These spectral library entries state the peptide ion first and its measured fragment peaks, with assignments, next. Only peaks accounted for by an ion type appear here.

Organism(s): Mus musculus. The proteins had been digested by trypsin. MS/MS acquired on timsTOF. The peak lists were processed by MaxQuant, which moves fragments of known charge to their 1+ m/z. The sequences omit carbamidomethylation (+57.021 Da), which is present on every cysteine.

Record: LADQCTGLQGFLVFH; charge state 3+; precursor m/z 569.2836
120.0813 100 imm. F
156.0772 58 y1
157.1340 15 a2
185.1291 13 b2
285.1349 11 y2-H2O
303.1458 55 y2
318.1823 16 int. GFL
402.2124 17 y3
417.2498 9 int. GFLV
515.2995 9 y4
719.3924 23 y6
728.3040 16 b7-H2O
746.3152 15 b7
830.4270 16 y7-NH3
Reliability: 0.99